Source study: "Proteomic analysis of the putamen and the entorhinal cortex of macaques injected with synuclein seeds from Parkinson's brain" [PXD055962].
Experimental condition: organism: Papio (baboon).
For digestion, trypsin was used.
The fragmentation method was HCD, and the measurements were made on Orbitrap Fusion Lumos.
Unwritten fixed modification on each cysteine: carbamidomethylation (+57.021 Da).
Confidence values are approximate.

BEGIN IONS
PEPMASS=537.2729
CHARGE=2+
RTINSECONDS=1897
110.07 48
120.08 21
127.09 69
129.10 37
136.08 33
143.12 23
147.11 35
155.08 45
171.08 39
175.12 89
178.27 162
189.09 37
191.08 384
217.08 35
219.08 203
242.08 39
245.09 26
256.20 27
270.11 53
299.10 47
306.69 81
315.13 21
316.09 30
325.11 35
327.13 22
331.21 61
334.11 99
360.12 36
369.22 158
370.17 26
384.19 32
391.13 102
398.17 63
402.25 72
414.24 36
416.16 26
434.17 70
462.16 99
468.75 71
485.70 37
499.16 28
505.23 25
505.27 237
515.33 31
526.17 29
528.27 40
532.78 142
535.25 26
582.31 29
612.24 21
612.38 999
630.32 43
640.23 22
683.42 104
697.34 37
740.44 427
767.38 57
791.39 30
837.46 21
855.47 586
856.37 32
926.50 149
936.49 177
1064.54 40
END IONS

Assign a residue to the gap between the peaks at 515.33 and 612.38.
The two peaks differ by 97.05; this matches proline (P), residue mass 97.05.

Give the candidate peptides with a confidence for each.
M[+15.9949]ADGAPLAGVR - very high, 99%

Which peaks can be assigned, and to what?
  155.08 b2-CH4SO
  175.12 y1
  191.08 a2
  219.08 b2
  270.11 b3-CH4SO
  306.69 y6 2+
  315.13 int(ADGA)
  316.09 b3-H2O
  327.13 b4-CH4SO
  331.21 y3
  334.11 b3
  391.13 b4
  398.17 b5-CH4SO
  402.25 y4
  434.17 a5
  462.16 b5
  505.27 p-CH4SO 2+
  515.33 y5
  528.27 p-H2O 2+
  612.38 y6
  683.42 y7
  740.44 y8
  837.46 y9-H2O
  855.47 y9
  926.50 y10